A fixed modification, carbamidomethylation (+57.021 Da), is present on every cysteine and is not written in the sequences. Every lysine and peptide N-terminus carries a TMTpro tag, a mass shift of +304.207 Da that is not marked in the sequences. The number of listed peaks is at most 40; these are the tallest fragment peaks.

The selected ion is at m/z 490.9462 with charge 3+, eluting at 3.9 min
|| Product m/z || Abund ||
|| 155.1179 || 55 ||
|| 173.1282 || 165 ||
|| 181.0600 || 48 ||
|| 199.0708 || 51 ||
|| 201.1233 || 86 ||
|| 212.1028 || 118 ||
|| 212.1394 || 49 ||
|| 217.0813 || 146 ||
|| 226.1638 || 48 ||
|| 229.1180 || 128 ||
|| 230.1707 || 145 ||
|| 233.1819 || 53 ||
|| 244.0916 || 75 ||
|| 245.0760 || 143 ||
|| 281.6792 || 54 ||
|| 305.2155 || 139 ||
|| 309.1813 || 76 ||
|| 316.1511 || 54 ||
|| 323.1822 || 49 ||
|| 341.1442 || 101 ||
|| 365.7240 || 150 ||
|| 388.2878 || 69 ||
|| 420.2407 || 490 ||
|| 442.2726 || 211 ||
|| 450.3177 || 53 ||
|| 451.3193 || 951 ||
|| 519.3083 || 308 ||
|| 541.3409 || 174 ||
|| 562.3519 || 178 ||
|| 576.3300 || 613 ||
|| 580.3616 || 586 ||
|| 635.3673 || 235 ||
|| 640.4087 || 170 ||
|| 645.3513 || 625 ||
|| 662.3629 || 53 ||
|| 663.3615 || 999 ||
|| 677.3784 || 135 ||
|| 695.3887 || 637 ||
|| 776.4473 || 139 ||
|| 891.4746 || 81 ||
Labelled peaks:
y1	451.32
y1(2+)	226.16
y2	580.36
y3	695.39
b1	420.24
b2	519.31
b3	576.33
b4	663.36
b5	776.45
b6	891.47
y2-H2O	562.35
y2-H2O(2+)	281.68
y3-H2O	677.38
b4-H2O	645.35
a4	635.37
int SL-CO	173.13
int SL	201.12
int DE-CO	217.08
int LD	229.12
int DE	245.08
int SLD	316.15
tag ion	305.22
Likeliest peptide: DVGSLDEK [very strong, 99%]
Modifications: only the fixed ones; Calculated monoisotopic mass: 1469.8223 Da; Neutral mass: 1469.817 Da

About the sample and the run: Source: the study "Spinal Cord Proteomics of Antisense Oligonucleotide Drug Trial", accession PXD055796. Taxon: Homo sapiens. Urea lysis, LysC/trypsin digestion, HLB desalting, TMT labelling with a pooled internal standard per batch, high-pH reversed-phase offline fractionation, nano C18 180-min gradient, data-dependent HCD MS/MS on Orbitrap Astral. Experimental condition: run type: fraction series; material: spinal cord tissue; extract: high-pH reversed-phase peptide fraction; fraction: 56. The proteins had been digested by trypsin. The mass spectrometer used was Orbitrap Astral, with HCD as the fragmentation method.